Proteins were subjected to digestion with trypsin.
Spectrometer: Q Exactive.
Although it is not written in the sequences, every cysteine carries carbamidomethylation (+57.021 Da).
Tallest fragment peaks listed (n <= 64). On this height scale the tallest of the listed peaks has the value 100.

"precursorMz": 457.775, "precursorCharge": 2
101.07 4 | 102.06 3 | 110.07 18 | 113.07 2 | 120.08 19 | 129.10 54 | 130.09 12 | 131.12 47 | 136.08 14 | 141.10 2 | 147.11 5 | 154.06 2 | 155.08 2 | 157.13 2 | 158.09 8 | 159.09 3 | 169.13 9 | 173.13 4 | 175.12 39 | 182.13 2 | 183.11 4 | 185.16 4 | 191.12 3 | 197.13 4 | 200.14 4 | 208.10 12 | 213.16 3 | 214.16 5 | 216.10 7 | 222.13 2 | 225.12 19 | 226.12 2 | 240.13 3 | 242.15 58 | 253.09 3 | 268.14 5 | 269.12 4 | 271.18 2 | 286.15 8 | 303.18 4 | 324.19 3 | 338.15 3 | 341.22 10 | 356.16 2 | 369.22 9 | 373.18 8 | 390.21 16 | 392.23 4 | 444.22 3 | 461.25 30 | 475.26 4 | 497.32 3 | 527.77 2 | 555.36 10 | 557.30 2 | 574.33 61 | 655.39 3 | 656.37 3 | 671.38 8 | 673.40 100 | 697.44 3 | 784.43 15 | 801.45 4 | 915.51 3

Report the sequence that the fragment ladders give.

The precursor sits at m/z 457.775 with charge 2+, so the neutral mass is 913.535 Da.

y series, read from the C-terminus, starting from water plus a proton (19.018):
y1 175.12: +156.10 = R
y2 303.18: +128.06 = Q
y3 390.21: +87.03 = S
y4 461.25: +71.04 = A
y5 574.33: +113.08 = L/I
y6 673.40: +99.07 = V
y7 801.45: +128.05 = Q
Difference between MH+ and the last y ion: 113.09 = L/I

b series (read from the N-terminus; start 1.007, a proton):
b2 242.15: +241.14 = possibly L/I + Q (order not shown)
b3 341.22: +99.07 = V

The matching peptide is LQVLASQR; 913.535 Da is its calculated mass. The ladders do not distinguish L from I.

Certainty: near certain
Fragment ions:
immonium Q 101.07
y1-NH3 158.09
y1 175.12
internal VL-CO 185.16
internal VL 213.16
a2 214.16
internal SQ 216.10
y4-H2O²⁺ 222.13
b2-NH3 225.12
b2 242.15
y2-NH3 286.15
y2 303.18
b3-NH3 324.19
b3 341.22
y3-NH3 373.18
y3 390.21
y7-H2O²⁺ 392.23
y4-NH3 444.22
y4 461.25
y5-NH3 557.30
y5 574.33
y6-H2O 655.39
y6-NH3 656.37
y6 673.40
y7-NH3 784.43
y7 801.45